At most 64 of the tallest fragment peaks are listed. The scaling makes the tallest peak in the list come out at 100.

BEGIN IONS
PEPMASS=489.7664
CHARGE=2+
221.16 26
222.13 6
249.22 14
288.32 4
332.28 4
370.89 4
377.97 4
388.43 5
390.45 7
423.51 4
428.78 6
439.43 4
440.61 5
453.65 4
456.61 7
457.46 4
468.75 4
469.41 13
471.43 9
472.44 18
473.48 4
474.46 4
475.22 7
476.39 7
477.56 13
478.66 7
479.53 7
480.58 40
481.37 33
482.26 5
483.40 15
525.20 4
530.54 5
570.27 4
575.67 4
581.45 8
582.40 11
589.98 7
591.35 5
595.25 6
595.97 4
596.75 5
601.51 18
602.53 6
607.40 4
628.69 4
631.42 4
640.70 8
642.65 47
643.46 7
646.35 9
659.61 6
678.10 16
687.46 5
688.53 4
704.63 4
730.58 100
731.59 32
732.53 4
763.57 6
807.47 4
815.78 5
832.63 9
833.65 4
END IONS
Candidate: TFENVLQK
Assignment confidence: 0.98
Alternatives: none found
PTMs: none
Molecular formula: C44H71N11O14
Calculated mass: 977.5182 Da
Precursor mass error: +0.1 ppm
Explained intensity: 43%
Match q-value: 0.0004
Observed mass: 977.518 Da
Residues whose order the peaks leave open: T1-F2, N4-V5
Peaks accounted for: 221.16 a2+, 249.22 b2+, 388.43 y3+, 469.41 y4-H2O+, 475.22 b4-NH3+, 480.58 prec-H2O++, 591.35 b5+, 601.51 y5+, 602.53 y5+ 13C, 687.46 b6-NH3+, 704.63 b6+, 730.58 y6+, 731.59 y6+ 13C, 832.63 b7+, 833.65 b7+ 13C

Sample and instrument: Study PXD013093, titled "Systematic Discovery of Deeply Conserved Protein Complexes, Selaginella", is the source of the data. The sample comes from Selaginella moellendorffii. Recorded for this sample: run type: fraction series; material: green tissue; extract: native protein extract, size exclusion chromatography; fraction: SEC fraction 06. Digestion enzyme: trypsin. These spectra were measured on Orbitrap Fusion Lumos. Low-resolution MS/MS; allow 0.5 m/z on fragment masses.